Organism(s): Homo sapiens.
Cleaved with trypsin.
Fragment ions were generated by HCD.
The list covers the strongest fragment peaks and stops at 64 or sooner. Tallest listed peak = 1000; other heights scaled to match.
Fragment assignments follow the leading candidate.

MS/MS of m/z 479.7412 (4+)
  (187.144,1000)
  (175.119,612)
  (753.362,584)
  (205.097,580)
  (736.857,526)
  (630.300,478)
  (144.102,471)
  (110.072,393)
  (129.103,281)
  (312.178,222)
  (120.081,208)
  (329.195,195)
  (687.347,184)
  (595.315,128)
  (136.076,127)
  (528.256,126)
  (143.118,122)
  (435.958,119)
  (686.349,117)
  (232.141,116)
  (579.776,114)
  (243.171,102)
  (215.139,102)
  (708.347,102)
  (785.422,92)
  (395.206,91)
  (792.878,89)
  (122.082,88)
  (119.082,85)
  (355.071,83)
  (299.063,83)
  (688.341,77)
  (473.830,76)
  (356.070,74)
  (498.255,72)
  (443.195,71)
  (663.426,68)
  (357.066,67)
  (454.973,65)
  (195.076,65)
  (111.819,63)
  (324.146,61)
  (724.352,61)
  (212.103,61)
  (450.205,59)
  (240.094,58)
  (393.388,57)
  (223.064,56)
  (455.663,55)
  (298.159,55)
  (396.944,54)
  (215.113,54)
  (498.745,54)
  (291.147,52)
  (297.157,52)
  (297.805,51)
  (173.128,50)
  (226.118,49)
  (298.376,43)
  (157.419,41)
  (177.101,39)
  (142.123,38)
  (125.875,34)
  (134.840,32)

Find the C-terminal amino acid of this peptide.
Residue: arginine (R).

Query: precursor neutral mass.
With 1.00728 as the proton mass, (m/z − 1.00728) × 4 = 1914.936 Da.

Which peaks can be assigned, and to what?
110.07 immonium H; 136.08 immonium Y; 175.12 y1; 187.14 a2; 215.14 b2; 298.16 y4++; 312.18 y2; 324.15 int WH; 498.26 y3; 579.78 y8++; 595.32 y4; 630.30 y9++; 708.35 y11++; 724.35 y5; 736.86 y12++

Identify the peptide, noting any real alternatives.
#1 TLTQGGVTYRDQ[Deamidated]PWHR (prob. 0.99)